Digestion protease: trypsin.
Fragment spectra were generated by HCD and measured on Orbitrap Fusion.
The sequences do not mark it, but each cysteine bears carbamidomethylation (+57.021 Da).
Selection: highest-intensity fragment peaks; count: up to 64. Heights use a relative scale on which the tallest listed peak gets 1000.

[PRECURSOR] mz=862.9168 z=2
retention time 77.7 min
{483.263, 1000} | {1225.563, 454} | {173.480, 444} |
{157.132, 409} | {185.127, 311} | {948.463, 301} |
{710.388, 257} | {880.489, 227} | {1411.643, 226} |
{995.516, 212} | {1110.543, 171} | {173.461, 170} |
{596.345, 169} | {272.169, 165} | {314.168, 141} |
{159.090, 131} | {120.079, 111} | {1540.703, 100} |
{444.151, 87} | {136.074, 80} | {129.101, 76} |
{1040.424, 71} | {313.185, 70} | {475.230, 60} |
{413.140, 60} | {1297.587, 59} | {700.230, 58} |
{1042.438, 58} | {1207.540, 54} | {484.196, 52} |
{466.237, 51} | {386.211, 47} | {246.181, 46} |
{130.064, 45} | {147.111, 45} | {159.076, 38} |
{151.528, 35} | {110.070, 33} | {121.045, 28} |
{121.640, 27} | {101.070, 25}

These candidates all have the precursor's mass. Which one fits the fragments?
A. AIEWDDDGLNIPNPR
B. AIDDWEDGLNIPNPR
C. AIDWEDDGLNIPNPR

It is A, AIEWDDDGLNIPNPR. How many b and y ions does each candidate match? 12 for A, 9 for B and 10 for C.

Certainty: very strong
Peak annotations:
- 157.132: a2
- 159.090: imm(W)
- 185.127: b2
- 272.169: y2
- 314.168: b3
- 386.211: y3
- 466.237: y4-NH3
- 483.263: y4
- 596.345: y5
- 710.388: y6
- 880.489: y8
- 995.516: y9
- 1110.543: y10
- 1225.563: y11
- 1411.643: y12